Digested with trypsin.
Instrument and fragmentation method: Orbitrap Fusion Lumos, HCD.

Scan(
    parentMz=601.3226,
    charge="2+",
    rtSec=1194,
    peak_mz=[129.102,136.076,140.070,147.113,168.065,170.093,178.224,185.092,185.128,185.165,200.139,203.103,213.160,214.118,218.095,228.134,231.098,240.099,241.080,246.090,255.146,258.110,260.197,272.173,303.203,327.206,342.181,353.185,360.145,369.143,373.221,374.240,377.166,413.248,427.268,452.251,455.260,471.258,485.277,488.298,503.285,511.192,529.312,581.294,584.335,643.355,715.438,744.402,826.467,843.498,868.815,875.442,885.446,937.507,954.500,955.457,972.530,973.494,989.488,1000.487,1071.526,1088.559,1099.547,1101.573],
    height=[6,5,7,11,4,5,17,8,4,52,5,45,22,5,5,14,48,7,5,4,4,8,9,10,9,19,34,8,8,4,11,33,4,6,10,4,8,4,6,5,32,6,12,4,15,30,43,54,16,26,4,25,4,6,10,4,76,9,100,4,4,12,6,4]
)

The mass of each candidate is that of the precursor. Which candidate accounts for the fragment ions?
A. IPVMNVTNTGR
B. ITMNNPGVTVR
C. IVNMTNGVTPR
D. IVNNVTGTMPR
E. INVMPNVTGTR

Answer: C, IVNMTNGVTPR.

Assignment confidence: very high
Marked peaks: a_2 185.165; b_2 213.160; y_2-NH3 255.146; y_2 272.173; b_3 327.206; y_3 373.221; y_4-NH3 455.260; y_5 529.312; y_6 643.355; y_7 744.402; y_8 875.442; y_9 989.488; y_10-NH3 1071.526; y_10 1088.559